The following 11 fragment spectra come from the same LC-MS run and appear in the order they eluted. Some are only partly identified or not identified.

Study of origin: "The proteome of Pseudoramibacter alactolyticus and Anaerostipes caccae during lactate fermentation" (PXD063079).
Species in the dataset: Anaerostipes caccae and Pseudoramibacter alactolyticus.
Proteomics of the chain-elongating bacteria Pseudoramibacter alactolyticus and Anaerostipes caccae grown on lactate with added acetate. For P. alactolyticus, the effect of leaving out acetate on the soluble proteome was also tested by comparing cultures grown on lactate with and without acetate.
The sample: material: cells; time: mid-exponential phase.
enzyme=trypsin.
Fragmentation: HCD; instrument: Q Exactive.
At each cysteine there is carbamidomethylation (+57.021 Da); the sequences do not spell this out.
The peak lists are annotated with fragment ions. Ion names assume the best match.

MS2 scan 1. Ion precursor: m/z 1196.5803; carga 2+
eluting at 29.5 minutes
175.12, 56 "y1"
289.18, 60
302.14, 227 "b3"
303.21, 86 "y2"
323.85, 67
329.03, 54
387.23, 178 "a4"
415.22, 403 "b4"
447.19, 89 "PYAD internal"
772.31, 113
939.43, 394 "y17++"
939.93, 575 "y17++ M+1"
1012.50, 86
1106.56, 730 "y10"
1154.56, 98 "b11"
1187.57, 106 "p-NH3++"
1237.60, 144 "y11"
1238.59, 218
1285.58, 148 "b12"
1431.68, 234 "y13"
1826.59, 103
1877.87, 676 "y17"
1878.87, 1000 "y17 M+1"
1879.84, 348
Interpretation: VSDLVPYADGHMPQGSAAYEKR as its M+1 isotope
Est. probability: 90%
Protein match: Pyruvate:ferredoxin oxidoreductase (nifJ, B0MBA7)

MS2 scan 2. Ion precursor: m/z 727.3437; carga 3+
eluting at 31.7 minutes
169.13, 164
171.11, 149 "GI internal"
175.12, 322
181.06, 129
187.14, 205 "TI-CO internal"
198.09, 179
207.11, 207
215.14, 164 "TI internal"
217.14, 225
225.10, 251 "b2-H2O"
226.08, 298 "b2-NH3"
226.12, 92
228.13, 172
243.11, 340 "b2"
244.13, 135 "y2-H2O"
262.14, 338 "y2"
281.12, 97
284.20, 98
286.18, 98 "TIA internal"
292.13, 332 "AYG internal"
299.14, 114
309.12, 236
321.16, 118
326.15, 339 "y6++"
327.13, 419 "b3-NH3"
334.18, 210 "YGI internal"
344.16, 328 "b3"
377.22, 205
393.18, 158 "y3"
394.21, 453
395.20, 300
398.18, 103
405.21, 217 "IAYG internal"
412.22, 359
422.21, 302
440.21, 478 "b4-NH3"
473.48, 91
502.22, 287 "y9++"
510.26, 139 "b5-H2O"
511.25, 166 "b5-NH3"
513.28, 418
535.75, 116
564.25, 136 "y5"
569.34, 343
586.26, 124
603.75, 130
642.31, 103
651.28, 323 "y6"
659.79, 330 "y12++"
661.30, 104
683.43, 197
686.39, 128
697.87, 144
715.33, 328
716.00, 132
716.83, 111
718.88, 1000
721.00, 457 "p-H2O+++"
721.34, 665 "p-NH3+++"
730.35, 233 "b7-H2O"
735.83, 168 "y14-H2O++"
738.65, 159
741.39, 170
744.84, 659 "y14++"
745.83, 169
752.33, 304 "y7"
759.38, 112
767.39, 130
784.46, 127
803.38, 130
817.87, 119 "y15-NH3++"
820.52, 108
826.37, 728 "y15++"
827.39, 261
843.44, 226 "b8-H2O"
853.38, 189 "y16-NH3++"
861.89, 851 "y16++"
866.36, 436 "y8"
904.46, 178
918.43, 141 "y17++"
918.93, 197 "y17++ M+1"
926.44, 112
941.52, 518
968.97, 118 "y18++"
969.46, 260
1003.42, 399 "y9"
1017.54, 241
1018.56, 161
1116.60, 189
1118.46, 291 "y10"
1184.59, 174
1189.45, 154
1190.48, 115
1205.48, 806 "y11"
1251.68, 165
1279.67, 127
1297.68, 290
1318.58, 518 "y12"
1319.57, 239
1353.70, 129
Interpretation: QNTIAYGILSDHNTSGNMDK as its M+1 isotope
Est. probability: 99%
Protein match: Aconitase domain protein (ANACAC_01202, B0MCB1)

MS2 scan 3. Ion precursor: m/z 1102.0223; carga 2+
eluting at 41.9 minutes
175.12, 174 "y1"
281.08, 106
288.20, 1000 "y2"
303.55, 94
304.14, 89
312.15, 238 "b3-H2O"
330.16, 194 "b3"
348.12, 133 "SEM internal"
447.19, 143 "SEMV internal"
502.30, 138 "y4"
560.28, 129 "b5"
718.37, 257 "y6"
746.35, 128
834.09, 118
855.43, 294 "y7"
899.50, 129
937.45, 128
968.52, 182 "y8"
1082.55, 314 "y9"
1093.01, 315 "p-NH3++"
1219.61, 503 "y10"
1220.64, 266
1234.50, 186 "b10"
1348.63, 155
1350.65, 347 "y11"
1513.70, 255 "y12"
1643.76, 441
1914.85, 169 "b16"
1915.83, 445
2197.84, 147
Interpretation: ISEMVEYMHNLHSEVDIR as its M+1 isotope
Est. probability: 99%
Protein match: Glycolate oxidase, subunit GlcD (ANACAC_01353, B0MCR1)

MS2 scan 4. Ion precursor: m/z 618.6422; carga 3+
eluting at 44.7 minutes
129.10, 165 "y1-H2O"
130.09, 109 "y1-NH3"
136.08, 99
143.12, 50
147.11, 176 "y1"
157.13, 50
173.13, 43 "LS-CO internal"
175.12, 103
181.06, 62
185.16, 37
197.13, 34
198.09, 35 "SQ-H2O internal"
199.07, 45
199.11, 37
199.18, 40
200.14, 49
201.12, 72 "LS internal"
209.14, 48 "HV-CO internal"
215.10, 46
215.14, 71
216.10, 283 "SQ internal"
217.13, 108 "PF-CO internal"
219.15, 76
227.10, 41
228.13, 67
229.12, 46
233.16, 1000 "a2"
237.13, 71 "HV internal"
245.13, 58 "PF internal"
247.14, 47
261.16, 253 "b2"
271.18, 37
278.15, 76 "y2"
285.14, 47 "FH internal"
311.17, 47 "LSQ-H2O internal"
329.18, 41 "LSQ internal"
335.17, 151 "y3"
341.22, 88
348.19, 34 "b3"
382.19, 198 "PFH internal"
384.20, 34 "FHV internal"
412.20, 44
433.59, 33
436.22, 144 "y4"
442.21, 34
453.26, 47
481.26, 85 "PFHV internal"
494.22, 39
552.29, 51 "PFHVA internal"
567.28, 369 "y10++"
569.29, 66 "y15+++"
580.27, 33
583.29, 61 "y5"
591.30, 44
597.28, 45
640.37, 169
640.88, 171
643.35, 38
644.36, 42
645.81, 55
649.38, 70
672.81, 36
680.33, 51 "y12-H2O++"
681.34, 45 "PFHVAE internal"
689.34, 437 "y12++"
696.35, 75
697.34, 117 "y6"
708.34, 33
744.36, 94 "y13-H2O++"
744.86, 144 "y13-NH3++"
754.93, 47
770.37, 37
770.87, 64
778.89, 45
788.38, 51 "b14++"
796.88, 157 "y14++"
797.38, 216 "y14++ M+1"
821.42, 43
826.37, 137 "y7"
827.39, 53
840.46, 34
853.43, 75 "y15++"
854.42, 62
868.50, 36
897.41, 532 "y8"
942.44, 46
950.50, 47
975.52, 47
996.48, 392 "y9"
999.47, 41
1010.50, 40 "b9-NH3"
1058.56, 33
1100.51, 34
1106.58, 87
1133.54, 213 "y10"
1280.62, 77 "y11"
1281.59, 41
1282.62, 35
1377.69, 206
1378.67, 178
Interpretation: FLSQPFHVAENFTGMK as its M+1 isotope
Est. probability: 99%
Protein match: ATP synthase subunit beta (atpD, B0MJ77)

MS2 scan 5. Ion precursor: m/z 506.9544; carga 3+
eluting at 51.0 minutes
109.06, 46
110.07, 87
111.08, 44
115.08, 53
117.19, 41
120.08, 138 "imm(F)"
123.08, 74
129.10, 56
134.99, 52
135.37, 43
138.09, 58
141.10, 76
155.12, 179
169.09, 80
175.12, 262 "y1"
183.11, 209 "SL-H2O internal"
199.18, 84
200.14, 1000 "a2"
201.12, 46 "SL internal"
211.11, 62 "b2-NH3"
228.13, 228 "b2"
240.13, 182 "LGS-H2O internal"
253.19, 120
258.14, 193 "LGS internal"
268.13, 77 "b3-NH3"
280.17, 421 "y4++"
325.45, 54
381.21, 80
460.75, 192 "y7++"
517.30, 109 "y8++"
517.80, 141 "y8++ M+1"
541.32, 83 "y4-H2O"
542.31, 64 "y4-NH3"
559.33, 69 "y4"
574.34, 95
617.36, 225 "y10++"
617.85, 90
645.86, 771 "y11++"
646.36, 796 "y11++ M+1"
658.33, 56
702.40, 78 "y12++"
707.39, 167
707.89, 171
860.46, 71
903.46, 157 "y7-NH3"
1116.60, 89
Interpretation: NLGSLIFVDLRDR as its M+1 isotope
Est. probability: 99%
Protein match: Aspartate--tRNA ligase (aspS, B0MCR3)

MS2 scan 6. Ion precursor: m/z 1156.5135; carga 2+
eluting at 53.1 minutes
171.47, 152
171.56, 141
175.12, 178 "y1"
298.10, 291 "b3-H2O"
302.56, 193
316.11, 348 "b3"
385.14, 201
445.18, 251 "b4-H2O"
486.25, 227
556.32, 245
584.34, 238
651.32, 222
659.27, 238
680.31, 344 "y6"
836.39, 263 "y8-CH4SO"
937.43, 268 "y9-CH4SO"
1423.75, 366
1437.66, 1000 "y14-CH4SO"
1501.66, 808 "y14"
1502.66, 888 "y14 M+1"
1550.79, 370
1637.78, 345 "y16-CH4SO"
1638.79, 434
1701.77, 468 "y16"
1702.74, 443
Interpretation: EADFFSIGTNDLTGYTM[Oxidation]AADR as its M+1 isotope
Est. probability: 90%
Protein match: Phosphoenolpyruvate-protein phosphotransferase (ptsP, B0MJA7)

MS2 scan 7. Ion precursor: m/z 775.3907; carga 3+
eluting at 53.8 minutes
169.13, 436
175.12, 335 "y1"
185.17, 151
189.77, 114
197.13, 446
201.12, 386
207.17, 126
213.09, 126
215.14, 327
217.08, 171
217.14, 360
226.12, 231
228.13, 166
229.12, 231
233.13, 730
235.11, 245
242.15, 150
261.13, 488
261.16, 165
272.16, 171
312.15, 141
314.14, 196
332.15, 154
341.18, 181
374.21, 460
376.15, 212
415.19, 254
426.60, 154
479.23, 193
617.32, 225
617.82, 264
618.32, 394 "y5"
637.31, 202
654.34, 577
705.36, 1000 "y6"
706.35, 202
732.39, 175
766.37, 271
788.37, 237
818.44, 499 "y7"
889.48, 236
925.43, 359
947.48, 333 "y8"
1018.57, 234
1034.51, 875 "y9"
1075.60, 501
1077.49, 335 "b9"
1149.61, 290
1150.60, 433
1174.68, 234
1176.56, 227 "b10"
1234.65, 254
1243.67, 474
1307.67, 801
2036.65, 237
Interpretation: ALFDM[Oxidation]KPEEVISEISESNLR as its M+1 isotope
Est. probability: 75%
Other possibilities: ALFDMKP[Oxidation]EEVISEISESNLR as its M+1 isotope - 15%
Too few site-determining ions to place the modification firmly.
Protein match: 4Fe-4S binding domain protein (ANACAC_01602, B0MDF9)

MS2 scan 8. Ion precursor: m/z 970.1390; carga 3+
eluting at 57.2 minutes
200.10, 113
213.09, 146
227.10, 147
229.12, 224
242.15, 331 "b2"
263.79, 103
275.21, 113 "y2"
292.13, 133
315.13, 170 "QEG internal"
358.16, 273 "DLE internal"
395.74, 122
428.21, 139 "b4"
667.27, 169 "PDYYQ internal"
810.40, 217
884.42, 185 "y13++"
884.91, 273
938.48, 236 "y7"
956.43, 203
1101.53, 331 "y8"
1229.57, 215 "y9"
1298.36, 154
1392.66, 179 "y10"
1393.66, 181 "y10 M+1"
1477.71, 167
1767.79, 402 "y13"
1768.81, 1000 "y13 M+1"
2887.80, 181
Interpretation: LQEGQIDLELPDYYQYWNYAEKK as its M+2 isotope
Est. probability: 90%
Protein match: Exodeoxyribonuclease III (xth, B0MJ62)

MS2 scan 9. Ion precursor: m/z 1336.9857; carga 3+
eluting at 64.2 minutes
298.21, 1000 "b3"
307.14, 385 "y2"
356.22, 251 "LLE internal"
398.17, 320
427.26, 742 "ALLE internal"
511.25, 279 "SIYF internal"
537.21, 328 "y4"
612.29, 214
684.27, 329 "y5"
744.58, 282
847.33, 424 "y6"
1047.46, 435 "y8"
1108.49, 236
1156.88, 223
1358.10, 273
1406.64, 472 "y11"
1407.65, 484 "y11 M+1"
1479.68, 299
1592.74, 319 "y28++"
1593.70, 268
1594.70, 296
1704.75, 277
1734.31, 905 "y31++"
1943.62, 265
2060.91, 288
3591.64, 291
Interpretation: IALLEPGEN[Deamidated]ITVEGTLFNSGTEKGEPYVSIYFDDCK as its M+2 isotope
Est. probability: 50%
Other possibilities: IALLEPGENITVEGTLFN[Deamidated]SGTEKGEPYVSIYFDDCK as its M+2 isotope - 40%
Protein match: Lipoprotein (ANACAC_00816, B0MB89)

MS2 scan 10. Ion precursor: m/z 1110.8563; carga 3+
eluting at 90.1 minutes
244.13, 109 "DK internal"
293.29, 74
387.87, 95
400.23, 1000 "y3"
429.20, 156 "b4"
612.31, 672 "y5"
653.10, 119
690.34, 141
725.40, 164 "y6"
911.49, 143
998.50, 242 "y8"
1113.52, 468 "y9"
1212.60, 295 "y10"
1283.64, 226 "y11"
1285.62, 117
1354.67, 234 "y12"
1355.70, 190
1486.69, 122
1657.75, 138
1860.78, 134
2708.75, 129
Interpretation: ALEDPNSEWGDKIM[Oxidation]ELMAAVDSWIPDPQR as its M+1 isotope
Est. probability: 40%
Other possibilities: ALEDPNSEWGDKIMELM[Oxidation]AAVDSWIPDPQR as its M+1 isotope - 35%; ALEDPNSEW[Oxidation]GDKIMELMAAVDSWIPDPQR as its M+1 isotope - 10%
Too few site-determining ions to place the modification firmly.
Protein match: Elongation factor Tu (tuf, B0MHF0)

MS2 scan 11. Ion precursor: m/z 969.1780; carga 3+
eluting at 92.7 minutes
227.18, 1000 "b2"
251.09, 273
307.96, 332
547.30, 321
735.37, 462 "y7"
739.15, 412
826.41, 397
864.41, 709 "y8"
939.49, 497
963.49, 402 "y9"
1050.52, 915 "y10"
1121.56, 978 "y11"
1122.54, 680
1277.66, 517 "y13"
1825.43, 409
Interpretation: ILIPMINEAIGIYADGVASVEGIDTAMK as its M+1 isotope
Est. probability: 85%
Protein match: 3-hydroxybutyryl-CoA dehydrogenase (ANACAC_00254, B0M9N2)